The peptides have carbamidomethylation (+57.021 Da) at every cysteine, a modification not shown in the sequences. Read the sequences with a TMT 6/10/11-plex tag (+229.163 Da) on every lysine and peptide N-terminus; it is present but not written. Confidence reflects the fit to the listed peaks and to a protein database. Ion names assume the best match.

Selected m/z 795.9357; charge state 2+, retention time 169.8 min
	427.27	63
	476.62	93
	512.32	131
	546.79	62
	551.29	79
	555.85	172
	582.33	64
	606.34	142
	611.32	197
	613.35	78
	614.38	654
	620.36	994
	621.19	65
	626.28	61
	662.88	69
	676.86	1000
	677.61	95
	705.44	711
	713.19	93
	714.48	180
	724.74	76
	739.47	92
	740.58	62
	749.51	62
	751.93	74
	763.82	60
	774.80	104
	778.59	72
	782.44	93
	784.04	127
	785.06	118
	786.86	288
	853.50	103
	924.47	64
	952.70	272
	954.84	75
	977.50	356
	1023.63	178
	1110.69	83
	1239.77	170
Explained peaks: y10 at 977.50; b3 at 614.38; b5 at 782.44; b6 at 853.50; b6^2 at 427.27; b7 at 952.70; b8 at 1023.63; b8^2 at 512.32; b9 at 1110.69; b9^2 at 555.85; b10 at 1239.77; b10^2 at 620.36; b11^2 at 676.86; b12^2 at 705.44; y5-17 at 551.29; p-18^2 at 786.86
Hits:
* LRDPAAVASELGY (very high)
Modifications: only the fixed ones
Formula: C68[13C]4H116N17[15N]O22
Error: -3.0 ppm
Bonds covered: 9 of 12
From protein: Uroporphyrinogen decarboxylase (Urod, P32362)
Protein positions: 118-130
Observed mass: 1589.857 Da
Cleavage: one end was not made by the enzyme
Order not shown by the fragments: L1-D3, P4-A5

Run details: The sample was obtained from Rattus norvegicus. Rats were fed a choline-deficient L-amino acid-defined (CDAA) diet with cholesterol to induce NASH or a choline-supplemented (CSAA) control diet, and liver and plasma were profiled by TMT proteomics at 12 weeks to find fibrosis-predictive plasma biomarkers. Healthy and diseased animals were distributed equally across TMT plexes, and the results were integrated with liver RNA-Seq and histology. Sample details: strain: Han Wistar (RjHan:WI); time: 12 weeks on diet; diet: CDAA and CSAA animals mixed in one TMT plex. The peptides come from proteins digested with trypsin. Instrument: Orbitrap Fusion Lumos, CID. Fragment m/z values are accurate only to about 0.5.